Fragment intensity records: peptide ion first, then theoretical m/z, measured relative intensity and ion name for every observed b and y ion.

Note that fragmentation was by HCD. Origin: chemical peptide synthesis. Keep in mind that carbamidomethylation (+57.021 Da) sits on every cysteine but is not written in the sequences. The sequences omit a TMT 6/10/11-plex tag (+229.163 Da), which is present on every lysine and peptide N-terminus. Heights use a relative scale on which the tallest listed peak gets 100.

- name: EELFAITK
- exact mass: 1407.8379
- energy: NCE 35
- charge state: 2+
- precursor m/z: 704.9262
   ProductMz norm. int. %        label
--------------------------------------
     488.255          100           b2
     819.445           75           b5
     748.408           71           b4
     601.339           70           b3
     477.323           61           y2
     359.213           46           b1
     376.276           40           y1
     661.445           35           y4
     590.407           30           y3
     808.513           30           y5
     932.529           28           b6
     921.597           15           y6
    1050.640           12           y7
    1033.577            8           b7
$$$$

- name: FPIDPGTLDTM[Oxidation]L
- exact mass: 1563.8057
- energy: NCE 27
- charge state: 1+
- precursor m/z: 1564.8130
   ProductMz norm. int. %        label
--------------------------------------
     702.402          100           b4
     863.418           16           y8
    1185.635           13           b9
    1188.582           13          y11
     377.239           10           b1
     587.375            7           b3
    1070.608            4           b8
     957.524            3           b7
     856.477            2           b6
     978.445            2           y9
    1286.683            2          b10
    1433.718            2          b11
$$$$

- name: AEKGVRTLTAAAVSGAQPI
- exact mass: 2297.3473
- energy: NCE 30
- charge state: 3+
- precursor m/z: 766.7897
   ProductMz norm. int. %        label
--------------------------------------
     229.155          100           y2
    1035.607           52        b17²⁺
     971.578           30        b16²⁺
     814.498           20        b12²⁺
     864.033           17        b13²⁺
     936.059           14        b15²⁺
     907.549            8        b14²⁺
     778.980            6        b11²⁺
     132.102            4           y1
     743.461            2        b10²⁺
     357.213            1           y3
$$$$